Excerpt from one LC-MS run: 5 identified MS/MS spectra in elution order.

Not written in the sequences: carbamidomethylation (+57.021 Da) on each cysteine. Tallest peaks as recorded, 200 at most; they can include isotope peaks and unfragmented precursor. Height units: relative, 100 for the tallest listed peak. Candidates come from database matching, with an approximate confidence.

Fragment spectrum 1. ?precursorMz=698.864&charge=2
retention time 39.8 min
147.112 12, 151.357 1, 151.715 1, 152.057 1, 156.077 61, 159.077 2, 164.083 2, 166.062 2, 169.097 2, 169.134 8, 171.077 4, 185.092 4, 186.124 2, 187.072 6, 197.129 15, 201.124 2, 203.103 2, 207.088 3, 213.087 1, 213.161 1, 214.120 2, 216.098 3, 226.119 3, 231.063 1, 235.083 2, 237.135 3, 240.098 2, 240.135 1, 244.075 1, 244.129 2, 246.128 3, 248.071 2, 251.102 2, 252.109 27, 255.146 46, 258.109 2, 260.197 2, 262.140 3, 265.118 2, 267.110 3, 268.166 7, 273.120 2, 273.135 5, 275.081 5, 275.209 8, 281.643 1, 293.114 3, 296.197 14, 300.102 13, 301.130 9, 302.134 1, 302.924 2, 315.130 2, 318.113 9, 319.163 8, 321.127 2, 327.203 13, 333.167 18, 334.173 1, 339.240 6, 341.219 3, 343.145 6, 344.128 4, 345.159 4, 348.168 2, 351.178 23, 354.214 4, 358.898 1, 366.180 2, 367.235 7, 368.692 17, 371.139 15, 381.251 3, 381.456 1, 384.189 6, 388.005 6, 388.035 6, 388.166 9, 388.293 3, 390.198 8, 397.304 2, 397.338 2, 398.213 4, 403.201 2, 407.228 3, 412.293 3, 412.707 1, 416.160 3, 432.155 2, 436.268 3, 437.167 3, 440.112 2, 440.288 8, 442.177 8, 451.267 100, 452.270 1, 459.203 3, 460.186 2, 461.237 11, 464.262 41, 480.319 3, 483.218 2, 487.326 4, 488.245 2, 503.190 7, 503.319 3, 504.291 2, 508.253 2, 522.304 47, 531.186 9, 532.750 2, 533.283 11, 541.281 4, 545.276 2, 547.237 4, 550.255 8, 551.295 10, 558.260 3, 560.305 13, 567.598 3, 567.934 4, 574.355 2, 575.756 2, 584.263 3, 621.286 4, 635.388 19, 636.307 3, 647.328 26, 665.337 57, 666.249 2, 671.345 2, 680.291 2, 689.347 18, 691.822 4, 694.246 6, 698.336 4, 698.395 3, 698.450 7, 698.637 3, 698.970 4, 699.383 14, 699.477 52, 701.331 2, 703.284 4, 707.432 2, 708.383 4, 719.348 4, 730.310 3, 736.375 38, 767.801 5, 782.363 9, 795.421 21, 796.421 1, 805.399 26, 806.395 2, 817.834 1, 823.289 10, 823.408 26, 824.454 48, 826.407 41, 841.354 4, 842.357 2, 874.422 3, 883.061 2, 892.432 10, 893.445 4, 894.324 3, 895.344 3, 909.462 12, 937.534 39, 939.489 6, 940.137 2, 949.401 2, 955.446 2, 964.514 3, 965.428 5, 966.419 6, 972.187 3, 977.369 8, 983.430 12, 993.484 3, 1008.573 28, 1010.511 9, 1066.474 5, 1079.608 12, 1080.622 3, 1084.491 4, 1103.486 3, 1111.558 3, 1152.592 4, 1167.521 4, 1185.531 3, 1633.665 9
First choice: EGMAAISYADIKK
Chance of being right: 0.99
Mods: none; Formula: C61H101N15O20S; From protein: Ribosome maturation factor RimP (rimP, A0A0B7GYX6); Observed mass: 1395.713 Da
Marked peaks: y7 824.454, y8 937.534, y9 1008.573, b4-18 371.139, b3-18 300.102, y10 1079.608, y1 147.112, b3 318.113, b5-18 442.177, y2 275.209, b2 187.072, y3 388.293, y4 503.319, b5 460.186, a2 159.077, y5 574.355

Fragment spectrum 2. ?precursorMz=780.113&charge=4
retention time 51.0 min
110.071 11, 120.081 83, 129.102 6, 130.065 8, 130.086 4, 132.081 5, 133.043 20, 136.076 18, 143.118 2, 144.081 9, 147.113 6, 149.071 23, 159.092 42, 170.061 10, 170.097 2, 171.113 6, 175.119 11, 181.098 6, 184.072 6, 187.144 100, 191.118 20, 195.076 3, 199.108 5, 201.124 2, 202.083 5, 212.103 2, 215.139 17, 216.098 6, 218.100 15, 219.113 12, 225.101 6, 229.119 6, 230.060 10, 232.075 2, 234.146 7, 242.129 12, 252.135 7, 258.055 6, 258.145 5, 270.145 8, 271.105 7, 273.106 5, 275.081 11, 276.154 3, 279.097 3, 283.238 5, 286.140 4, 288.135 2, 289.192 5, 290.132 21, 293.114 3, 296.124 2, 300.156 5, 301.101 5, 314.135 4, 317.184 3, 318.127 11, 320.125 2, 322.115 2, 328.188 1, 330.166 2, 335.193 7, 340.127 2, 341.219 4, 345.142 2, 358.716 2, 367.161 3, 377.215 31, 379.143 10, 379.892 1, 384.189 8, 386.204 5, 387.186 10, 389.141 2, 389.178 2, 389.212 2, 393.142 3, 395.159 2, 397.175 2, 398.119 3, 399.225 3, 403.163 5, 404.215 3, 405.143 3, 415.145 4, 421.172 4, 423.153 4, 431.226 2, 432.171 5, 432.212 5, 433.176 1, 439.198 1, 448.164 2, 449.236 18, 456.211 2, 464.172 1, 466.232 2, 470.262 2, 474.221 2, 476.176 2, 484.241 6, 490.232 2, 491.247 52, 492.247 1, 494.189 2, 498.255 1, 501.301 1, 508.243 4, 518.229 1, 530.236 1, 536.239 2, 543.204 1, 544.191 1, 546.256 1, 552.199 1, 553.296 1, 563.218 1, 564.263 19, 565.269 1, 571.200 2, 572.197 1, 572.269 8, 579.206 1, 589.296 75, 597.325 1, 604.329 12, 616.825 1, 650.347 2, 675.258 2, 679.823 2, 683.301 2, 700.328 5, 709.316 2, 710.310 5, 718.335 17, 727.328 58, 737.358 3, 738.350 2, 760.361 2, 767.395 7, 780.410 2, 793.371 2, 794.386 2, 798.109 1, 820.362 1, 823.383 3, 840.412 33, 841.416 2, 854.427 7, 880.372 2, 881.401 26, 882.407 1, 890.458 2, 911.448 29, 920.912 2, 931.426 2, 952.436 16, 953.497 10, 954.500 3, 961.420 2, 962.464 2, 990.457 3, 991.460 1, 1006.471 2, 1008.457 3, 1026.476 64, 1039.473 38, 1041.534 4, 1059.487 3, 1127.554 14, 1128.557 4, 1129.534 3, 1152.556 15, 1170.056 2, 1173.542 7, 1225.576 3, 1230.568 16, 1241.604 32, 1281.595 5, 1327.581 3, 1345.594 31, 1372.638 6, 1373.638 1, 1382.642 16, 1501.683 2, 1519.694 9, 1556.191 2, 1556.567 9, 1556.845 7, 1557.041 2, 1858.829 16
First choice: FACNPTAVDLAVHSDHTELSAYEPDTTR
Chance of being right: 0.99
Mods: only the fixed ones; Formula: C133H201N37O48S; From protein: Beta-galactosidase (lacZ, A0A0B7GXG2); Observed mass: 3116.423 Da
Marked peaks: Imm-F 120.081, y5 589.296, y9 1039.473, b12-18 1241.604, y3 377.215, y7 881.401, Imm-C(cam) 133.043, a2 191.118, Imm-Y 136.076, y6 718.335, y8 952.436, y12 1382.642, y16 1858.829, y10 1152.556, b2 219.113, y1 175.119, Imm-H 110.071, b3 379.143, internal TAVD 387.186, y13 1519.694, internal PTA 270.145, y5-17 572.269, internal NPTA 384.189, internal PTA-18 252.135, internal PTAVD 484.241, internal DLA 300.156, y11 1281.595, y6-18 700.328, internal PDT 314.135, internal AVD 286.140, internal AVDL 399.225, y13-18 1501.683, internal HSD 340.127, internal ELS 330.166, y21-17^2 1170.056, internal PDT-18 296.124, y16-18^2 920.912, internal HSD-18 322.115, y13^2 760.361, y7 isotope 882.407, internal VDL 328.188, internal PTAVDL 597.325
Further peaks fit a co-eluting peptide: WMNSSLIYDNTSK/2 at m/z 779.87, with y1 147.113, y2 234.146, b2 318.127, y3 335.193, b3 432.171, y4 449.236, y5 564.263, y6 727.328, y7 840.412, y8 953.497, y10 1127.554, y12 1372.638

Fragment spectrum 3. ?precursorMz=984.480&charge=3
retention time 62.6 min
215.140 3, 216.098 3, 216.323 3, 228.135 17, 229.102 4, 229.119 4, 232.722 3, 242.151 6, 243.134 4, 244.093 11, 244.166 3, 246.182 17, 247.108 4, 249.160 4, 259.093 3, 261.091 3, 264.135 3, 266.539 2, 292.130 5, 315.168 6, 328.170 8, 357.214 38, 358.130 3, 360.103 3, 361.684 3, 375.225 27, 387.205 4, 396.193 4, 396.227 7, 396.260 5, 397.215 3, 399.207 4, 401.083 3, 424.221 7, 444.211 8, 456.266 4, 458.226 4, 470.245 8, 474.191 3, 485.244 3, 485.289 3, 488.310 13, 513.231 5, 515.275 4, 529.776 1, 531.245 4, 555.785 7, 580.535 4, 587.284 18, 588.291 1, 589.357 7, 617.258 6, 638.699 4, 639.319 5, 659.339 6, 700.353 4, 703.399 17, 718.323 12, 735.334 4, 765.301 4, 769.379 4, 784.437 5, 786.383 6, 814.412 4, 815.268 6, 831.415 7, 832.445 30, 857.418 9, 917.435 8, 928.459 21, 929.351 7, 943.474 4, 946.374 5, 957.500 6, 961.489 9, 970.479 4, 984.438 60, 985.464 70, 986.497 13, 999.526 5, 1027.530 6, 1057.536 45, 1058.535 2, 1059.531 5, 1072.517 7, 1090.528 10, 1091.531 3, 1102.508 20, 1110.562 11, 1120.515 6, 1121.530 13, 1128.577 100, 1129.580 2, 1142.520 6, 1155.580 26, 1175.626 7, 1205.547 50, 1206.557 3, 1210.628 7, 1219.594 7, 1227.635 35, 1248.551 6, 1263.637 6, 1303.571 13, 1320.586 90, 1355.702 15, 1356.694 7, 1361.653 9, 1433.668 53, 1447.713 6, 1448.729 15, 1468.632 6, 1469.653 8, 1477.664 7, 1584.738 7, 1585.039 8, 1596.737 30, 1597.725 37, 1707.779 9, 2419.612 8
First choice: TVNESKPMVAAVQYLDDEEENTIEVK
Chance of being right: 0.99
Mods: none; Formula: C126H203N31O48S; From protein: Lon protease (lon, A0A0B7GSF2); Observed mass: 2950.418 Da
Marked peaks: b11 1128.577, y11 1320.586, y12 1433.668, y10 1205.547, b10 1057.536, y3-18 357.214, b12 1227.635, y13 1596.737, y7 832.445, y3 375.225, y6 703.399, y2 246.182, internal VQ 228.135, b13 1355.702, y4 488.310, y11-17 1303.571, b9 986.497, internal NE 244.093, b11-18 1110.562, y9 1090.528, y14-17 1707.779, y8 961.489, internal PMVAA 470.245, internal PMV 328.170, b4 444.211, y5 589.357, b12-17 1210.628, b13 isotope 1356.694, y9-18 1072.517, b11-18^2 555.785, internal VAA 242.151, b3 315.168, b6 659.339, internal QY 292.130, b5-18 513.231, internal PM 229.102, b5 531.245, internal LD 229.119, y8-18 943.474, internal PMVA 399.207, internal IE 243.134, internal KPMV 456.266, internal ENTI 458.226, b9-17^2 485.244, y9 isotope 1091.531, internal QY-28 264.135, internal DDE 360.103, internal EE 259.093, y10 isotope 1206.557, internal TI 215.140, internal NT 216.098, b11 isotope 1129.580, b10 isotope 1058.535

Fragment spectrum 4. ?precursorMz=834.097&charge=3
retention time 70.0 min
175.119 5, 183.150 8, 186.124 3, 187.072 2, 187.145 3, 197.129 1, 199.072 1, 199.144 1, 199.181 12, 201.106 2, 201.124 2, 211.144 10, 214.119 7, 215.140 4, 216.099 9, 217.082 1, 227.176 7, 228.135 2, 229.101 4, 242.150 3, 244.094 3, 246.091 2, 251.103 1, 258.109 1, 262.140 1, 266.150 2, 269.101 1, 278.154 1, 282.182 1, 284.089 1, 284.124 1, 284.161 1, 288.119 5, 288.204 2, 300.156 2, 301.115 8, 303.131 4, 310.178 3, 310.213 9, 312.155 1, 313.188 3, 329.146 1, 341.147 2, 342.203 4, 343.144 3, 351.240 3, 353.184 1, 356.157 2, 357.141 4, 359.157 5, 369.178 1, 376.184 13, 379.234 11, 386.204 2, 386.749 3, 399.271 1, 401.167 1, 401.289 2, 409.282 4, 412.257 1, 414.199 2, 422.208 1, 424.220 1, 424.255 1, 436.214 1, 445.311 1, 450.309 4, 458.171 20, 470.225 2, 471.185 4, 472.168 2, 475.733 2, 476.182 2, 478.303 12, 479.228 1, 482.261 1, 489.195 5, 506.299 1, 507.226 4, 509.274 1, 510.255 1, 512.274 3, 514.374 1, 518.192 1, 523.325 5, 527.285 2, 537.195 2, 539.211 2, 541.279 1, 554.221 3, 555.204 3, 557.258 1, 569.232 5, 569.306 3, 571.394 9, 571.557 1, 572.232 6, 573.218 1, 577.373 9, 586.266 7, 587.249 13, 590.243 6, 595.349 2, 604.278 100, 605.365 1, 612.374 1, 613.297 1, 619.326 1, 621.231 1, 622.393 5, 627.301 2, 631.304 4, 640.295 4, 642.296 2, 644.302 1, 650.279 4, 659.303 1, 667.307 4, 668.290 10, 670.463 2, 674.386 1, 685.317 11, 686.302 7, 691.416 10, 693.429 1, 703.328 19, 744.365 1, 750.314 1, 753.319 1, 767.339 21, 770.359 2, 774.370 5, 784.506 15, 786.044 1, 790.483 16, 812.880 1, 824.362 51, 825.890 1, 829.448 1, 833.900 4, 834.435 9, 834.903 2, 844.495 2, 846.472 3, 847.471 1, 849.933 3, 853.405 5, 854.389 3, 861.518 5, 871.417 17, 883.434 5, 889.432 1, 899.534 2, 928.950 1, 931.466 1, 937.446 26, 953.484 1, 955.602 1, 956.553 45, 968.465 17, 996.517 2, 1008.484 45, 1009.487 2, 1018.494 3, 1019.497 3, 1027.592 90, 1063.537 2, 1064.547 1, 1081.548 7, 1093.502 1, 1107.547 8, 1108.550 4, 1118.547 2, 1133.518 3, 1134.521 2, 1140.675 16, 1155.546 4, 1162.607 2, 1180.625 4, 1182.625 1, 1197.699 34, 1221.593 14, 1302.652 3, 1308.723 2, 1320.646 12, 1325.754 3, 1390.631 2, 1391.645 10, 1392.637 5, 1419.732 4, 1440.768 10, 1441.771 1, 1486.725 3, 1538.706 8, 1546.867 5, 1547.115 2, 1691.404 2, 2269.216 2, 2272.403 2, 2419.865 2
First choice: TNSADTIPAPIVVNVAIGYPMNDK
Chance of being right: 0.99
Mods: none; Formula: C110H178N28O36S; From protein: Flagellar protein FliL (fliL, Q56333); Observed mass: 2499.269 Da
Marked peaks: y5 604.278, y7 824.362, y9 1008.484, y8 937.446, y6 767.339, internal PMND 458.171, b7 703.328, b10 968.465, b9 871.417, y11 1221.593, y3 376.184, y5-17 587.249, internal PAPIV 478.303, internal IPAP 379.234, b7-18 685.317, internal IP 211.144, internal PAPIVV 577.373, internal PIV 310.213, b2 216.099, internal IP-28 183.150, y10 1107.547, internal VN 214.119, b11 1081.548, b7-17 686.302, y5-18 586.266, b6 590.243, b6-18 572.232, b5 489.195, internal PIVVNV 622.393, b9-18 853.405, internal ADT 288.119, y3-17 359.157, internal PIVVN 523.325, y4 507.226, b3 303.131, b4-17 357.141, b12 1180.625, y13 1419.732, b5-18 471.185, internal PIVV 409.282, y10 isotope 1108.550, internal PM 229.101, internal TI 215.140, b9-17 854.389, internal PMN 343.144, internal VN-28 186.124, internal VVN 313.188, y12-18 1302.652, internal TI-28 187.145, internal AIG 242.150, b11-18 1063.537, y9 isotope 1009.487, b12-18 1162.607, internal AD 187.072, b5-17 472.168, internal MN 246.091, internal PAP 266.150, internal PM-28 201.106, b4-18 356.157, b6-17 573.218, b11-18 isotope 1064.547, internal DT 217.082, b2-17 199.072, y2 262.140, internal VV 199.144, internal TI-18 197.129, internal VVNV 412.257, y6-17 750.314, internal IPA 282.182
Further peaks fit a co-eluting peptide: KFAWDMLFDTTYK/2 at m/z 833.40, with y2 310.178, y4 512.274, y5 627.301, y6 774.370, y8 1018.494, y9 1133.518, y11 1390.631

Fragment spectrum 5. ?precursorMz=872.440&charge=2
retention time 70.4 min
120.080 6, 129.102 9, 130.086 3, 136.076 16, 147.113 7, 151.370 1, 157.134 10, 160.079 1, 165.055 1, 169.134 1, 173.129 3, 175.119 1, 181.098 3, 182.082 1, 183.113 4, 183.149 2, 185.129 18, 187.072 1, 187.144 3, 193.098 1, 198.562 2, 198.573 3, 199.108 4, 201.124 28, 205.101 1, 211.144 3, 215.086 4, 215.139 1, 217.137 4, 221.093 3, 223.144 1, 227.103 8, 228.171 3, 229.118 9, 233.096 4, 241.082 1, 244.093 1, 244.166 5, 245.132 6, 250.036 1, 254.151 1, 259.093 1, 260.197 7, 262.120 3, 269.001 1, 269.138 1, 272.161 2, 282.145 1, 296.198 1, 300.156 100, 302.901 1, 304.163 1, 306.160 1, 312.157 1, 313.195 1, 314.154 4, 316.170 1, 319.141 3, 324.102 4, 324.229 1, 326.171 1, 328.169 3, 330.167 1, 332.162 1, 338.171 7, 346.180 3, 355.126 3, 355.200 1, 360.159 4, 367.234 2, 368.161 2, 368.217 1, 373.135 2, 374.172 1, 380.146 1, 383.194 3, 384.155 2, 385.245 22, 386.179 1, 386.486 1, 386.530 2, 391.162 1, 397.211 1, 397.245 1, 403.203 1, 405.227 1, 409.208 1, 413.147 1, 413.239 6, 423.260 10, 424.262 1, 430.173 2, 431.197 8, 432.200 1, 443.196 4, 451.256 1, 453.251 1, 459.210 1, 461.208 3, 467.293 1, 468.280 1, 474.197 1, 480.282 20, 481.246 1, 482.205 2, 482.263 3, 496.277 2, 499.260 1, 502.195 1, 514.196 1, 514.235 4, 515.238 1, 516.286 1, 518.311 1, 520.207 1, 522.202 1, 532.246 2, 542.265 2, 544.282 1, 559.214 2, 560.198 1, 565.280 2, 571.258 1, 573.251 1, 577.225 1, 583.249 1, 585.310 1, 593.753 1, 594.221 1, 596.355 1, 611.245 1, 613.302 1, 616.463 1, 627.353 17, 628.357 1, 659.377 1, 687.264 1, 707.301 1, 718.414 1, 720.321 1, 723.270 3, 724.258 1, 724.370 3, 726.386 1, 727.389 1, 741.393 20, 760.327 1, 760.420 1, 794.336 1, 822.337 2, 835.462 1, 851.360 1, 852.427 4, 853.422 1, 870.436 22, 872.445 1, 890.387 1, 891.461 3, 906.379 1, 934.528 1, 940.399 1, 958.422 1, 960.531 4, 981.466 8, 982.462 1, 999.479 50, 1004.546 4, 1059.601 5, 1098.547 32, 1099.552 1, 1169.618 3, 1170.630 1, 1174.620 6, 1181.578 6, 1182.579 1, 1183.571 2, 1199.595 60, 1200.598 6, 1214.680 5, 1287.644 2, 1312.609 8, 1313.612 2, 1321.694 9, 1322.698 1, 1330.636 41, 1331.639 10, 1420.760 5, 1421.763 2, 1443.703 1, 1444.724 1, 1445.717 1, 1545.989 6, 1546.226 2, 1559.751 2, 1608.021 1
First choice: AIDIWQQYLVHDDK
Chance of being right: 0.90
Mods: none; Formula: C80H118N20O24; Observed mass: 1742.865 Da
Marked peaks: b3 300.156, a4 385.245, b2 185.129, Imm-Y 136.076, a2 157.134, y1-18 129.102, y1 147.113, b4 413.239, y1-17 130.086, a3 272.161, y12 1559.751, b3-18 282.145, parent^2 872.445

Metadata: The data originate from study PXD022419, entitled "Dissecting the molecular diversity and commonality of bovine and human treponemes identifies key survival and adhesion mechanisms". Experimental condition: organism: Treponema phagedenis; material: cell pellet. The peptides come from proteins digested with trypsin. Acquisition was done on Q Exactive.